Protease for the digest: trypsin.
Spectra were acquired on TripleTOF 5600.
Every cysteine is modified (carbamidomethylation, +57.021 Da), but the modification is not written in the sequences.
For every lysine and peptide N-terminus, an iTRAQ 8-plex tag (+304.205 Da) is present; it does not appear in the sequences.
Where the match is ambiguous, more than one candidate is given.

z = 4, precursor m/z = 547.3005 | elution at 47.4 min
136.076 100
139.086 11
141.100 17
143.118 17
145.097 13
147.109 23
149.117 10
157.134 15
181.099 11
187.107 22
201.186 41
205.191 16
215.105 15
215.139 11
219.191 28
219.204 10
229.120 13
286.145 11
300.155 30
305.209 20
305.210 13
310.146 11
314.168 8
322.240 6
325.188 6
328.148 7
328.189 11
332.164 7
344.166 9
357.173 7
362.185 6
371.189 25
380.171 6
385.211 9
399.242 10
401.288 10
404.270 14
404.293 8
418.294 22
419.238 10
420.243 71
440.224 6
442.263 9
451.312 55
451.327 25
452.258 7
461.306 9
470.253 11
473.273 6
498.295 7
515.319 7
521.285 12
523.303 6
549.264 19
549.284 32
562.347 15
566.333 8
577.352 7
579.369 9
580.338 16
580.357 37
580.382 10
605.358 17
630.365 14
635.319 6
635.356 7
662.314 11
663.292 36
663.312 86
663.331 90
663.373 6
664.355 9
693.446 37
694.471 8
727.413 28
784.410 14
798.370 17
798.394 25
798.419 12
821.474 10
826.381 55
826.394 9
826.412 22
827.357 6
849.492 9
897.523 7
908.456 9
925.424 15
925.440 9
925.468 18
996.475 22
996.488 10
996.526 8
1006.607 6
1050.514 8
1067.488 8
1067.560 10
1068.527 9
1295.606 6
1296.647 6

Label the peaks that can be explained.
451.312 is y1 +K, 580.357 is y2 +E, 693.446 is y3 +L, 1006.607 is y6 +DVV, 420.243 is b1 +D, 549.284 is b2 +E, 663.331 is b3 +N, 826.394 is b4 +Y, 925.468 is b5 +V, 996.488 is b6 +A, 1067.560 is b7 +A, 1295.606 is b9 +LD, 562.347 is y2-H2O, 908.456 is b5-NH3, 1050.514 is b7-NH3, 521.285 is a2, 635.319 is a3, 798.394 is a4, 300.155 is int ALD, 314.168 is int DVV, 328.189 is int LDV, 371.189 is int AALD, 136.076 is immonium Y, 305.210 is intact tag

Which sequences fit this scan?
DENYVAALDVVLEK (99%)

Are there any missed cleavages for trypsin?
No site was missed.

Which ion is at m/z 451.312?
m/z: 451.312 | Ion: y1 | Description: the last residue (K), charge 1+